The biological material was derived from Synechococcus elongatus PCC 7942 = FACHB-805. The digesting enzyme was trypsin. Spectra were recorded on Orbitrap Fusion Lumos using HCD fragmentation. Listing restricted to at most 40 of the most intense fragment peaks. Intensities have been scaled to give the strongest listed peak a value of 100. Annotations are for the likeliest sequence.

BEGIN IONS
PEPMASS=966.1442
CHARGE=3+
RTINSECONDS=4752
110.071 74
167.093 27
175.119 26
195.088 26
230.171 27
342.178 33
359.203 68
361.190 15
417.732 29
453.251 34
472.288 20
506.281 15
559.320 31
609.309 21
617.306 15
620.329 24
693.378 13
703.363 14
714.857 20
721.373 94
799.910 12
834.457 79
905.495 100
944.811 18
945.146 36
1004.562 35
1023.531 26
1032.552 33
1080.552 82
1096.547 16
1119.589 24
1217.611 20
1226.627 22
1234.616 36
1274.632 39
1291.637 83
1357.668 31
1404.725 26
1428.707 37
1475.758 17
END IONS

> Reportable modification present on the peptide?
Yes. Mods: a TMT 6/10/11-plex tag on the N-terminus and oxidation on M13.

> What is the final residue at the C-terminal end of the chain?
Arginine (R).

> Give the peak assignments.
175.119: y1 +R, 472.288: y4 +LPS, 559.320: y5 +S, 1023.531: y9, 1080.552: y10 +G, 1217.611: y11 +H, 609.309: y11^2, 1274.632: y12 +G, 506.281: b2 +(tmt)-EF, 620.329: b3 +N, 721.373: b4 +T, 834.457: b5 +I, 905.495: b6 +A, 1004.562: b7 +V, 1119.589: b8 +D, 1234.616: b9 +D, 1291.637: b10 +G, 1404.725: b11 +I, 1475.758: b12 +A, 342.178: y3-NH3, 1357.668: y13-CH4SO, 1428.707: y14-CH4SO, 703.363: b4-H2O, 693.378: a4, 944.811: precursor-CH4SO^3, 167.093: int GH-CO, 195.088: int GH, 110.071: imm(H), 230.171: whole tag, 945.146: precursor-CH4SO^3 isotope

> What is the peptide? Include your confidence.
(tmt)-EFNTIAVDDGIAM(ox)GHGGMLYSLPSR
Assignment confidence: very high, 98%